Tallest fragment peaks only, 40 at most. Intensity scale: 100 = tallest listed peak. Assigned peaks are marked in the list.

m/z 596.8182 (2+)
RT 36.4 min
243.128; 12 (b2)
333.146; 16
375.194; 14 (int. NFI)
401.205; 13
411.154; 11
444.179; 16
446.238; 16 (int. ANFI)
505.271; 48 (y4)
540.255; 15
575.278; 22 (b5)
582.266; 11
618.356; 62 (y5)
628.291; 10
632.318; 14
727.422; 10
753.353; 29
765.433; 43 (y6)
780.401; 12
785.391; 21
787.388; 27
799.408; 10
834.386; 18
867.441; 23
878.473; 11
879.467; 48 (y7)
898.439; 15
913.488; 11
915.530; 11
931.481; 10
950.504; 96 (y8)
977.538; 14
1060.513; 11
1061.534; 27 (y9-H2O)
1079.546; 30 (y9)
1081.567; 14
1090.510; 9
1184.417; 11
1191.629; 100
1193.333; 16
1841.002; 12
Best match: IEANFIKPNF (99%)
Mods: none | Chemical formula: C57H85N13O15 | Theoretical neutral mass: 1191.6288 Da | Share of listed intensity explained: 46% | From protein: Serine/threonine/tyrosine-interacting protein (STYX, Q8WUJ0) | Residues: 67-76 | Protein's organism: Homo sapiens | Measured neutral mass: 1191.622 Da | Residues the ladder does not order: K7-F10

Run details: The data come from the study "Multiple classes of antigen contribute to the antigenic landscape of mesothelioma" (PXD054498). The sample is from Homo sapiens. The sample: material: pleural effusion cells; clinical group: epithelioid malignant pleural mesothelioma; extract: HLA class I peptides (W6/32 immunoprecipitation). Proteolytic digestion was not part of the sample preparation. The spectra were recorded on Bruker Daltonics timsTOF series.